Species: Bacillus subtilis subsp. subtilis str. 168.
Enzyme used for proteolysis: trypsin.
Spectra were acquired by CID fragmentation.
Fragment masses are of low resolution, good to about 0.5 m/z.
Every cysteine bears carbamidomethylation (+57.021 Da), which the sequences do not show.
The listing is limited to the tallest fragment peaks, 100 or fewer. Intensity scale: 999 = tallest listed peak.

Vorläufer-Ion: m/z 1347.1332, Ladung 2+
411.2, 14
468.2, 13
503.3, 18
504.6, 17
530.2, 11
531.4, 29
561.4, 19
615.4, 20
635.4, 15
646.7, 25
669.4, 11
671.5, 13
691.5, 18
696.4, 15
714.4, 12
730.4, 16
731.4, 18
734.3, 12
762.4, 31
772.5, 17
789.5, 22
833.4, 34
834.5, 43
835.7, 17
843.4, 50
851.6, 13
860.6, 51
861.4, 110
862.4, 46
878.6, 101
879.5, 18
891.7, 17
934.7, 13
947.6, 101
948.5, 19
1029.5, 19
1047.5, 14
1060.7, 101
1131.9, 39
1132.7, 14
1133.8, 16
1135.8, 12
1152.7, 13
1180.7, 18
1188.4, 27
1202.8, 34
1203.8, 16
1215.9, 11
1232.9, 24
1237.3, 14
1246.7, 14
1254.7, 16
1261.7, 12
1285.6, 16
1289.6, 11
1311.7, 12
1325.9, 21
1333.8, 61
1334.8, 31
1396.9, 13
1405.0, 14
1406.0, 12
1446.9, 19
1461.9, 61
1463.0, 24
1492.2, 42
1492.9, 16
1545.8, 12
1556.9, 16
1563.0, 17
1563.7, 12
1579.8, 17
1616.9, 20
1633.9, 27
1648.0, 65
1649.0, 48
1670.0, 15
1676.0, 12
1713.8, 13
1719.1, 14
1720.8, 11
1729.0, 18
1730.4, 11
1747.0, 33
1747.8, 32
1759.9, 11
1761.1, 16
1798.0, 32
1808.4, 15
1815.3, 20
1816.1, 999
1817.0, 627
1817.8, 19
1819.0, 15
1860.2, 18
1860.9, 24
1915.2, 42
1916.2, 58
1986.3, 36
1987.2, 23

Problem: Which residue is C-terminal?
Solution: Lysine (K).

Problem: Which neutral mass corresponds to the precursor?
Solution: The m/z less the proton mass (1.00728), all multiplied by 2, is 2692.252 Da.

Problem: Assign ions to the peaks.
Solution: 1816.1 [y19+], 1817.0 [y19+ M+1], 861.4 [b8-NH3+], 1060.7 [y10+], 878.6 [b8+], 947.6 [y9+ or a9+], 1648.0 [y17+], 1461.9 [y15+], 1333.8 [y13+], 1916.2 [y20+ M+1], 860.6 [b8-H2O+], 1649.0 [y17+ M+1], 862.4 [b8-NH3+ M+1], 834.5 [y8+], 1915.2 [y20+], 1131.9 [y11+], 1986.3 [y21+], 1202.8 [y12+], 1747.0 [b18+], 1747.8 [b18+ M+1], 1798.0 [y19-H2O+], 1334.8 [y13+ M+1], 762.4 [b7-NH3+], 531.4 [y5+], 1633.9 [b17+], 646.7 [y6+], 1232.9 [b12+], 1463.0 [y15+ M+1], 1987.2 [y21+ M+1], 1616.9 [b17-NH3+], 879.5 [b8+ M+1], 835.7 [y8+ M+1], 1203.8 [y12+ M+1], 1132.7 [y11+ M+1]

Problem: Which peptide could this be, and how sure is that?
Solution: GEFMNEAVPAGEGAMAAILGMDAEALK
Confidence: near certain

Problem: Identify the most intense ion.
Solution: Identity of m/z 1816.1: y19+ - the last 19 residues (PAGEGAMAAILGMDAEALK), charge 1+.

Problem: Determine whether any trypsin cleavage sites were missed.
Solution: None were missed.

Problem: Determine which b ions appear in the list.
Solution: b8, b12, b17 and b18.

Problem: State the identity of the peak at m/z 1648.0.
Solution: The m/z 1648.0 peak is y17+, meaning the last 17 residues (GEGAMAAILGMDAEALK), charge 1+.